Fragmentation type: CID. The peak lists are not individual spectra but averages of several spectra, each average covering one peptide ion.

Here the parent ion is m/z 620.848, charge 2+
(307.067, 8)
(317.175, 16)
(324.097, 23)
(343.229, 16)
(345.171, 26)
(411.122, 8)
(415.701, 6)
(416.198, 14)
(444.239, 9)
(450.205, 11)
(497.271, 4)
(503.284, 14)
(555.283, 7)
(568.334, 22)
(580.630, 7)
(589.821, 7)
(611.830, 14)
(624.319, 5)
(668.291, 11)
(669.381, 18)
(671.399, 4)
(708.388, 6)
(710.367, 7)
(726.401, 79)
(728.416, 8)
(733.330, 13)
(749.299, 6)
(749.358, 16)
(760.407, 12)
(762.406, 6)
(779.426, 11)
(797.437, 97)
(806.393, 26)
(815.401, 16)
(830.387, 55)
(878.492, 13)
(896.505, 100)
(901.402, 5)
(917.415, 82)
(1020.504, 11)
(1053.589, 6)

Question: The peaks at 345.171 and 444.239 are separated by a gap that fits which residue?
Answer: The interval measures 99.068 and matches valine (V), residue mass 99.068.

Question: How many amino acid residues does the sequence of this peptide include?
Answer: It has 13 residues.

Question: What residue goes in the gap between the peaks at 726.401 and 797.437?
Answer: A difference of 71.036 is observed; it matches alanine (A), residue mass 71.037.

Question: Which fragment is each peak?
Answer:
m/z 343.229: y3 +PVK
m/z 568.334: y5 +PQ
m/z 669.381: y6 +T
m/z 726.401: y7 +G
m/z 797.437: y8 +A
m/z 896.505: y9 +V
m/z 345.171: b4
m/z 444.239: b5 +V
m/z 708.388: y7-H2O
m/z 779.426: y8-H2O
m/z 878.492: y9-H2O
m/z 317.175: a4
m/z 611.830: p-H2O(2+)

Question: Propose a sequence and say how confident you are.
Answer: TSGVVAGTPQPVK
Est. probability: 0.99
Alternatives: none close

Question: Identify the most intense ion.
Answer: m/z 896.505 represents y9, namely the last 9 residues (VAGTPQPVK), charge 1+.

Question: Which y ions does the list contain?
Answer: y3, y5, y6, y7, y8 and y9.

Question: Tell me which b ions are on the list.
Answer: b4 and b5.